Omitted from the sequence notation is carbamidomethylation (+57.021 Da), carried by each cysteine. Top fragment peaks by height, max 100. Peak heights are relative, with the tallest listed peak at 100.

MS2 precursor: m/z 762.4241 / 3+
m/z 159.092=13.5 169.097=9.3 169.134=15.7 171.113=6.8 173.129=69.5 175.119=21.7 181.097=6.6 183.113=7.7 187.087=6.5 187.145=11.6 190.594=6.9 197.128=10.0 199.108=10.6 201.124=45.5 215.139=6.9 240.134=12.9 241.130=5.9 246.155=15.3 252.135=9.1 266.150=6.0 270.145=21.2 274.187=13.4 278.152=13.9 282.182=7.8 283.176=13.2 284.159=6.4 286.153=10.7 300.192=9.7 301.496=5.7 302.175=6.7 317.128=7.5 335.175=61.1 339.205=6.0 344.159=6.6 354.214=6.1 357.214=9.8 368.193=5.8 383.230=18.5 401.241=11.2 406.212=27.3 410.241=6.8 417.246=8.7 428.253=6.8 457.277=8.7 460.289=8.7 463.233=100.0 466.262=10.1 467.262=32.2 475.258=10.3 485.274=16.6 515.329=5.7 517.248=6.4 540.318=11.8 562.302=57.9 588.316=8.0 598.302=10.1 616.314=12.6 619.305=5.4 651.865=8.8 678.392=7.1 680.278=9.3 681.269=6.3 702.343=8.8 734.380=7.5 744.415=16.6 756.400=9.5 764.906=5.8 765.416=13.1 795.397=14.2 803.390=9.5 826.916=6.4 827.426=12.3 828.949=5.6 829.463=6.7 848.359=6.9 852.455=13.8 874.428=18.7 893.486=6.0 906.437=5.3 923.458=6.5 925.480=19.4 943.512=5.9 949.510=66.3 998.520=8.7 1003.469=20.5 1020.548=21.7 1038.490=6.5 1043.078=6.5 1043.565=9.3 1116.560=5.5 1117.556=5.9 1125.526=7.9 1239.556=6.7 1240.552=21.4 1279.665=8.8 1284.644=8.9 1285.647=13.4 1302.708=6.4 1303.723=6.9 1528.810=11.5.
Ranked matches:
#1 VTSLVEKPEPGKAPSSYAVIGR (99%)
PTMs: none | Molecular formula: C102H169N27O32 | Precursor mass error: +3.4 ppm | Matched intensity: 33% | Residues whose order the peaks leave open: V1-T2, S3-L4, P8-E9, P10-K12, A18-G21
Explained peaks: y1 at 175.119; y5 at 515.329; y6 at 678.392; y7 at 765.416; y8 at 852.455; y9 at 949.510; y9++ at 475.258; y10 at 1020.548; y13 at 1302.708; y13++ at 651.865; y15 at 1528.810; y15++ at 764.906; y16++ at 828.949; y17++ at 893.486; y20++ at 1043.078; b2 at 201.124; b4 at 401.241; y9-H2O++ at 466.262; y15-NH3++ at 756.400; b2-H2O at 183.113; b3-H2O at 270.145; b4-H2O at 383.230; a2 at 173.129; int(SLV-H2O) at 282.182; int(PGK) at 283.176; int(SLV) at 300.192; int(VEK-H2O) at 339.205; int(PGKA) at 354.214; int(VEK) at 357.214

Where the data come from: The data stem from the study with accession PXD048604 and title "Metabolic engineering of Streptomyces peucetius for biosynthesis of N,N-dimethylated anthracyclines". The sample was taken from Streptomyces peucetius subsp. caesius. The industrial Streptomyces peucetius strain G001 was engineered with aclarubicin and rhodomycin pathway genes and a dnrS deletion to produce N,N-dimethylated anthracyclines. Label-free quantitative proteomics of the engineered strain MAG304, grown in E1 medium and harvested after 2, 3 or 4 days, was used to check whether the P450 DoxA is abundant enough. enzyme=trypsin. Acquisition details: instrument Q Exactive HF, fragmentation HCD.